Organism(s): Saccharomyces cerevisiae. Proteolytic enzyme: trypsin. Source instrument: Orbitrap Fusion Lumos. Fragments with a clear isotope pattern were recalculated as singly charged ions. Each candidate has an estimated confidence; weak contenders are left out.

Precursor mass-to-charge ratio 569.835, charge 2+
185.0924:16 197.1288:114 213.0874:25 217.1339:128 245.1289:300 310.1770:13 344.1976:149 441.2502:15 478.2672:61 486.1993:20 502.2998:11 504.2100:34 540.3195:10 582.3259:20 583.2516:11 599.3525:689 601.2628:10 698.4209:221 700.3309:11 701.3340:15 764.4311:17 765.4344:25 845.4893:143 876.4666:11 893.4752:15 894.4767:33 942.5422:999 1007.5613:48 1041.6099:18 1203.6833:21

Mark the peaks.
ion	m/z
y4	502.30
y5	599.35
y6	698.42
y7	845.49
y8	942.54
y9	1041.61
b2	197.13
b4	441.25
b5	540.32
y5-NH3	582.33
int PF-CO	217.13
int PF	245.13
int VPF	344.20

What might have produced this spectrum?
PVPFVPVLDR (prob. 99%)

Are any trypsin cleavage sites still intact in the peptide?
The peptide contains none.

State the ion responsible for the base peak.
m/z 942.5422 is labelled y8, which refers to the last 8 residues (PFVPVLDR), charge 1+.